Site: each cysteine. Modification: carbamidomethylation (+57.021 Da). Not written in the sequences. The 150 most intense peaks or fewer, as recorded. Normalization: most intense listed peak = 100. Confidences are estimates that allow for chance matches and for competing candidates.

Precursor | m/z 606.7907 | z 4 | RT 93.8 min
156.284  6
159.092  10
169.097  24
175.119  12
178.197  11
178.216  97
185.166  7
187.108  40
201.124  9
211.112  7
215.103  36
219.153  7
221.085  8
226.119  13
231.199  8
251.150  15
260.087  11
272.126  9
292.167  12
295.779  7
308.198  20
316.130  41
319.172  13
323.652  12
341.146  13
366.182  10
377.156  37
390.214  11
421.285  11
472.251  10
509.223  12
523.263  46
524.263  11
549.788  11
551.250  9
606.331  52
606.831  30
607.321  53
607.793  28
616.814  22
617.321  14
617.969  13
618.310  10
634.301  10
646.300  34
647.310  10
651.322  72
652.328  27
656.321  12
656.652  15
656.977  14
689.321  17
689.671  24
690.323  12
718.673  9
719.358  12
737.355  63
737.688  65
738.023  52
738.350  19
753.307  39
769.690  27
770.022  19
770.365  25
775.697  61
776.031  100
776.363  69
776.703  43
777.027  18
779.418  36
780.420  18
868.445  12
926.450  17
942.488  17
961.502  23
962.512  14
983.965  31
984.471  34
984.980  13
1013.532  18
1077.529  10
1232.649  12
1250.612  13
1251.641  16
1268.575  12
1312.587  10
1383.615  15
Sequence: VDGSVDFYRDWAAYKQGFGSR
Reliability: very high
Modified residues: none | Molecular formula: C110H154N30O33 | Theoretical neutral mass: 2423.1295 Da | Matched intensity: 50% | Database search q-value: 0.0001 | Order taken from the database: S4-V5, F7-A12, G17-F18, G19-S20
Fragment matches:
W immonium	159.09
y1	175.12
a2	187.11
b2	215.10
int DGS	260.09
b3	272.13
int YK	292.17
y3	319.17
b4-H2O	341.15
y7^2+	390.21
y5	523.26
y5 M+1	524.26
y15^3+	617.97
y6-NH3	634.30
y6	651.32
y6 M+1	652.33
y16^3+	656.32
y16^3+ M+1	656.65
y19^3+	737.36
y19^3+ M+1	737.69
y19^3+ M+2	738.02
y20^3+	775.70
y20^3+ M+1	776.03
y20^3+ M+2	776.36
y20^3+ M+3	776.70
y7	779.42
y7 M+1	780.42
y15^2+	926.45
y8	942.49
y16^2+	983.97
y16^2+ M+1	984.47
y16^2+ M+2	984.98
y9	1013.53

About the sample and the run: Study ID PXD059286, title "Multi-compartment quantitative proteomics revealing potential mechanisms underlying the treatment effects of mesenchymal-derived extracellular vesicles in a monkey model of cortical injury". Sample source (organism): Macaca mulatta. Sample details: material: depleted plasma; health: cortical injury of primary motor cortex; time: 14 days after injury (before second infusion). Peptides were generated by digestion with trypsin. Fragmentation was carried out by HCD, with Orbitrap Fusion Lumos as the instrument.